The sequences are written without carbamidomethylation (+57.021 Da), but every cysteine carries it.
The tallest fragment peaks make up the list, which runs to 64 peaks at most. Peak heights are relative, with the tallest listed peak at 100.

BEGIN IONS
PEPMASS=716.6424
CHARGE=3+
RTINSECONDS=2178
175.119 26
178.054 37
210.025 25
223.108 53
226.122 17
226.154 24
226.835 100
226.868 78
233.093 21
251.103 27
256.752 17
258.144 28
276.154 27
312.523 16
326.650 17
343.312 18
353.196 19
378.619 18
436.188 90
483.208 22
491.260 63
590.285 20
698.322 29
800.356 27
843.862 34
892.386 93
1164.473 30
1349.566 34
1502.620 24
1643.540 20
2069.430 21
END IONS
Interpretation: YSNPSNCFGRESEAICEK
Posterior probability: 0.90
PTMs: only the fixed ones; Elemental formula: C88H134N26O33S2; Precursor error: +0.3 ppm; Matched intensity: 39%; Cleavages seen: 7 of 17; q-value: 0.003; From protein: Alpha-2-macroglobulin (A2M, F6RI47); Protein positions: 272-289; Protein's organism: Equus caballus; Neutral mass: 2146.905 Da; Order taken from the database: Y1-S2, N6-R10, E11-I15, E17-K18
Fragment assignments:
892.39 y15²⁺
436.19 y3
223.11 a2
843.86 y14²⁺
258.14 y2-H2O
800.36 y13²⁺
251.10 b2
276.15 y2
483.21 y8²⁺
233.09 b2-H2O

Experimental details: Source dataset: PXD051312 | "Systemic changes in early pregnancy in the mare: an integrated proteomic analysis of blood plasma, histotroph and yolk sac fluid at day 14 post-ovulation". The sample was sourced from Equus caballus. The sample: health: non-pregnant; time: day 14 post-ovulation. Enzymatic digestion was performed using trypsin. Which fragmentation method? HCD.